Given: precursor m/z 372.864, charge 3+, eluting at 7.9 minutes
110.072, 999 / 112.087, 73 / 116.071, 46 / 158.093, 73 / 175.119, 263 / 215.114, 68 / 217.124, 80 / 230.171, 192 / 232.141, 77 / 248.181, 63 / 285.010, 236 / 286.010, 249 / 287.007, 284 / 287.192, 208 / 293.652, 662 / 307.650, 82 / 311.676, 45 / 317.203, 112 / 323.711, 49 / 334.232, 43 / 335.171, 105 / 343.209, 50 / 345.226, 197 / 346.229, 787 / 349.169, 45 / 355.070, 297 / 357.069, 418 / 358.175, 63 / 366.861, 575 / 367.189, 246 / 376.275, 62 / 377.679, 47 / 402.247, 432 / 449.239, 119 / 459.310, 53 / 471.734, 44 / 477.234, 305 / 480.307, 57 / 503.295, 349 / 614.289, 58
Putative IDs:
1. (tmt)-SC(cam)HTGLGR - 99%
Modifications: a TMT 6/10/11-plex tag on the N-terminus and carbamidomethylation on C2; Theoretical neutral mass: 1115.5709 Da; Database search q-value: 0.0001; Stretches of unproven order: none
Identified fragments: 175.119 (y1); 232.141 (y2); 345.226 (y3); 402.247 (y4); 503.295 (y5); 317.203 (b1); 477.234 (b2); 614.289 (b3); 307.650 (b3²⁺); 358.175 (b4²⁺); 471.734 (b7²⁺); 158.093 (y1-NH3); 215.114 (y2-NH3); 311.676 (y6-H2O²⁺); 349.169 (b4-H2O²⁺); 377.679 (b5-H2O²⁺); 449.239 (a2); 366.861 (precursor-H2O³⁺); 367.189 (precursor-NH3³⁺); 110.072 (immonium H); 112.087 (immonium R-NH3); 230.171 (tag ion)

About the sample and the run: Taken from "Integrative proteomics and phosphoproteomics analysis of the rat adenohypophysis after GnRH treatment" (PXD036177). Derived from Rattus norvegicus. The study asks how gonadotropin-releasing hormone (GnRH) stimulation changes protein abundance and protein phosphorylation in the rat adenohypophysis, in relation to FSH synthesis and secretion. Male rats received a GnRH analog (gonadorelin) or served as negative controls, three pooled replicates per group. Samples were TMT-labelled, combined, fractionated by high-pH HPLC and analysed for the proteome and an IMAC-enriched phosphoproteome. Sample details: material: adenohypophysis; multiplexed conditions: negative control and GnRH (gonadorelin) treated. Proteins were digested with trypsin. Instrument used: Q Exactive HF. Fragmentation used: HCD.